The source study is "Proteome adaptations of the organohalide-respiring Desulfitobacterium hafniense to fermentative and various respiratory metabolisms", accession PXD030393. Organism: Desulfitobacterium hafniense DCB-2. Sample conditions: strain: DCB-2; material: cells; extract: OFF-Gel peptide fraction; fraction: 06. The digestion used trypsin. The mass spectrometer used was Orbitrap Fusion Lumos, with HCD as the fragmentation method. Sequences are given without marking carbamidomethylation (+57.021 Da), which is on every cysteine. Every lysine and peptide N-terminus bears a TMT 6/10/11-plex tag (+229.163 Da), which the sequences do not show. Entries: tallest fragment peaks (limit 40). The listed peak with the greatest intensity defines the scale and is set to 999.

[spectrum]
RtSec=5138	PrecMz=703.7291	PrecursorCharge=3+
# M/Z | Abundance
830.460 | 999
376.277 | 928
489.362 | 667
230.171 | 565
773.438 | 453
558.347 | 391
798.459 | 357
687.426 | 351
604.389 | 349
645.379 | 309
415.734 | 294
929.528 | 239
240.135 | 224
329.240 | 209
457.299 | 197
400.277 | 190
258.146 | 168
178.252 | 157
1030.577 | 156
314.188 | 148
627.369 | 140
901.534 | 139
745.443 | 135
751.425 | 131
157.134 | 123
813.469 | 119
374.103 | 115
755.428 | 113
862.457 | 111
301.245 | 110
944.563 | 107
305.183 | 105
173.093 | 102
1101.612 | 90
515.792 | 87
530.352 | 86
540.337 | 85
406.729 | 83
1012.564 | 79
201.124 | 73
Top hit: VAGTSQGVTALQM(diox)DIK (high)
PTMs: dioxidation on M13
Molecular formula: C84[13C]8H159N21[15N]2O30S
Mass error: +4.8 ppm
Matched intensity: 76%
Bonds covered: 13 of 15
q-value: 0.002
Source protein: Polyribonucleotide nucleotidyltransferase (pnp, B8FR00)
Position in protein: 500-515
Peak identities: {"y1": 376.28, "y2": 489.36, "y3": 604.39, "b1": 329.24, "b2": 400.28, "b3": 457.30, "b4": 558.35, "b5": 645.38, "b6": 773.44, "b7": 830.46, "b8": 929.53, "b9": 1030.58, "b10": 1101.61, "b4-H2O": 540.34, "b5-H2O": 627.37, "b6-H2O": 755.43, "b9-H2O": 1012.56, "a1": 301.25, "a4": 530.35, "a6": 745.44, "a8": 901.53, "int(TA)": 173.09, "int(VT)": 201.12, "int(GVT-H2O)": 240.14, "int(GVT)": 258.15, "cleaved tag": 230.17}